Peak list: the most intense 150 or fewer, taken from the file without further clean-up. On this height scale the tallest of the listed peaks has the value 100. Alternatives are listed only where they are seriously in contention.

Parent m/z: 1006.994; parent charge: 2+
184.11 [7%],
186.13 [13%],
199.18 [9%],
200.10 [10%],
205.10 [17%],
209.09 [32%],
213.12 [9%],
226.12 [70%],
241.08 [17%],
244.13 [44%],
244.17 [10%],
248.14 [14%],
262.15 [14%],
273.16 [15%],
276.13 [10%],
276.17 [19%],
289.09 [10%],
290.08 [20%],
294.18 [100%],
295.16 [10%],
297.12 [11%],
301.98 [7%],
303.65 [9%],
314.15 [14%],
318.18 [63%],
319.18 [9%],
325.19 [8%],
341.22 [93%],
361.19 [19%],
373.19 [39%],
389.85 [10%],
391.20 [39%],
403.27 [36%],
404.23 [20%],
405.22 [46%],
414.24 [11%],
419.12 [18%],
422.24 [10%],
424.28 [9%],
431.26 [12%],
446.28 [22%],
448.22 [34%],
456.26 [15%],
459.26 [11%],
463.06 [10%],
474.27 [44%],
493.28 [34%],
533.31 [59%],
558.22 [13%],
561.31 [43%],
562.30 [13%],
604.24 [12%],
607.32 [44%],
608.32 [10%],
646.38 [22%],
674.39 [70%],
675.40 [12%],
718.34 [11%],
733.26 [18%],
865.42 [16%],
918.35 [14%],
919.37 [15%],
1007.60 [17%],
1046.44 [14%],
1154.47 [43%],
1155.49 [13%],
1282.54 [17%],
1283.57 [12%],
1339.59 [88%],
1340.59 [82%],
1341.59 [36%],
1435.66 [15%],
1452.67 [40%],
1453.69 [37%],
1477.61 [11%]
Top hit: DKFGLIGKC(cam)EEENAQFK
P(correct): 99%
Other candidates: n/a
Molecular formula: C88H137N23O29S | Calculated mass: 2011.9673 Da | Share of listed intensity explained: 68% | Residues the ladder does not order: D1-K2, G7-K8, C9-E12, F16-K17
Peaks accounted for: y2 at 294.18; internal-GLIG at 341.22; y11 at 1339.59; y11 isotope at 1340.59; b2-H2O at 226.12; b6 at 674.39; internal-FGL at 318.18; a5 at 533.31; y3-NH3 at 405.22; b2 at 244.13; y5 at 607.32; y9 at 1154.47; b5 at 561.31; y12 at 1452.67; b3 at 391.20; b3-H2O at 373.19; y11 2nd isotope at 1341.59; b4 at 448.22; y4 at 493.28; internal-KFGL at 446.28; internal-C(cam)E at 290.08; y3-H2O at 404.23; y2-H2O at 276.17; internal-C(cam)EE at 419.12; internal-FG at 205.10; y12-NH3 at 1435.66; internal-NAQ at 314.15; internal-QF-CO at 248.14; internal-GK at 186.13; b6 isotope at 675.40; internal-QF at 276.13; internal-AQ at 200.10; y5 isotope at 608.32; y3 at 422.24; internal-FGL isotope at 319.18

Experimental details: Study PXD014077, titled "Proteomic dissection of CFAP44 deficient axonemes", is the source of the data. Sample organism: Leishmania mexicana MHOM/GT/2001/U1103. Experimental condition: strain: MHOM/GT/2001/U1103 Cas9 T7; material: flagellar skeletons (axonemes) of promastigotes; genotype: parental (Cas9 T7); extract: detergent- and salt-insoluble flagellar skeleton fraction. Cleavage enzyme: trypsin. Peptides were fragmented with HCD and the spectra were recorded on Q Exactive.